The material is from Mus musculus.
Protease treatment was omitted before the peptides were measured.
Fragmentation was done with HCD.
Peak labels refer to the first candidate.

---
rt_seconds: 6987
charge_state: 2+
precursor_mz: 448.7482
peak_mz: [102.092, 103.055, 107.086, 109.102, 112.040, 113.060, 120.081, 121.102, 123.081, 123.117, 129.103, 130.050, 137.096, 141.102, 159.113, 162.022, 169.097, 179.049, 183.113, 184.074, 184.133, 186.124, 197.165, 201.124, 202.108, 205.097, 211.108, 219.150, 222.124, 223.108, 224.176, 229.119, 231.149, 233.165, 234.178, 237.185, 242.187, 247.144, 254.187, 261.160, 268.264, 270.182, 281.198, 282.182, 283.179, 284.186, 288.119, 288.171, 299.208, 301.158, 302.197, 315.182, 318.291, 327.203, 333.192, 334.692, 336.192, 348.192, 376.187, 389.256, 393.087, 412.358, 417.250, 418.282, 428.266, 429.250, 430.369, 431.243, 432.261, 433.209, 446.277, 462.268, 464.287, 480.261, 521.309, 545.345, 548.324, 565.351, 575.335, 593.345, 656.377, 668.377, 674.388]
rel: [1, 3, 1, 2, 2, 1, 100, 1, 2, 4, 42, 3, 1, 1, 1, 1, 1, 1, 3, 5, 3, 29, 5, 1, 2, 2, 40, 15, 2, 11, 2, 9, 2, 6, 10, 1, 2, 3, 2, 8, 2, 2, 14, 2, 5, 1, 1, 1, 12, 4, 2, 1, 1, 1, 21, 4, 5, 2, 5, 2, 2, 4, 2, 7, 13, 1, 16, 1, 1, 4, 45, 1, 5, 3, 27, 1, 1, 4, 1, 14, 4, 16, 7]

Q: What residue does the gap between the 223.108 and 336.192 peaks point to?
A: The distance between the peaks is 113.084, which fits the residue mass of leucine or isoleucine (L/I), 113.084.

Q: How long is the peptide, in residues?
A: 8 amino acid residues.

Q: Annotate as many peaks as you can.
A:
223.108	y2
336.192	y3
464.287	y4
521.309	y5
261.160	y5^2+
668.377	y6
334.692	y6^2+
130.050	b1
229.119	b2
376.187	b3
433.209	b4
674.388	b6
205.097	y2-18
446.277	y4-18
211.108	b2-18
656.377	b6-18
201.124	a2
348.192	a3
186.124	internal-GK
219.150	internal-VF-28
242.187	internal-KL
247.144	internal-VF
299.208	internal-GKL
333.192	internal-FGK
389.256	internal-KLF
432.261	internal-VFGK
120.081	F immonium

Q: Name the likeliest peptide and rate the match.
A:
1. (+42.01)-SVFGKLFG (confidence 99%)